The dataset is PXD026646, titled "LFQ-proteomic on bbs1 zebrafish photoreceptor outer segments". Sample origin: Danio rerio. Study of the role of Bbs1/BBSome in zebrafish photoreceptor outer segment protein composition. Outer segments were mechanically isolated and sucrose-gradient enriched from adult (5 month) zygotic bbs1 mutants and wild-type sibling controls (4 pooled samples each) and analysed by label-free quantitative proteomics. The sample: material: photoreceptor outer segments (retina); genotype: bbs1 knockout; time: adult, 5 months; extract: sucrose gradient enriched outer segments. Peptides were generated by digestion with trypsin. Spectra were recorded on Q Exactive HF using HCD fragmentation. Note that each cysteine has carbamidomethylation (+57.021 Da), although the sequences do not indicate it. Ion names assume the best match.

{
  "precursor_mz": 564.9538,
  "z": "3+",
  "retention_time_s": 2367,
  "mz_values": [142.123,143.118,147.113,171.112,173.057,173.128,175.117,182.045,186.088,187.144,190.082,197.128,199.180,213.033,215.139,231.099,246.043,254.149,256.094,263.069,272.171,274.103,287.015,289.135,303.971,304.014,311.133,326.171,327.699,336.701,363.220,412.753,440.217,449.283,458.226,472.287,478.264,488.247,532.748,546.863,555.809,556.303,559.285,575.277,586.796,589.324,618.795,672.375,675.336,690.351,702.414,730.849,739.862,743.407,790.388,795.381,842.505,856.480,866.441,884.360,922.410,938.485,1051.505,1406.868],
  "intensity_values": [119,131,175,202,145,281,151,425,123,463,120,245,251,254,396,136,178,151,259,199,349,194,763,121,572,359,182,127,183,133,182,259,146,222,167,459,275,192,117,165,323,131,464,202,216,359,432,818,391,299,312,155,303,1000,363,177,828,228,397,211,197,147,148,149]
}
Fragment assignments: 147.11: y1, 575.28: y9(2+), 618.80: y10(2+), 675.34: y11(2+), 739.86: y12(2+), 790.39: y13(2+), 215.14: b2, 586.80: y10-CH4SO(2+), 730.85: y12-H2O(2+), 197.13: b2-H2O, 326.17: b3-H2O, 187.14: a2, 559.29: precursor-NH3(3+)
Best candidate: LTELSVQDEEVM(ox)RK [90%]
Mods: oxidation on M12
Formula: C70H121N19O27S
Calculated mass: 1691.8400 Da
Explained intensity: 22%
Bond coverage: 6 of 13
Source protein: Mitochondrial import inner membrane translocase subunit Tim10 (timm10, Q6DI06)
Residues: 69-82
Protein's organism: Danio rerio
Order taken from the database: V6-R13
Likely co-fragmented peptide: DGTIAIASEPR, charge 2, m/z 565.30; its peaks: 173.06: b2, 175.12: y1, 272.17: y2, 274.10: b3, 458.23: b5, 488.25: y4, 743.41: y7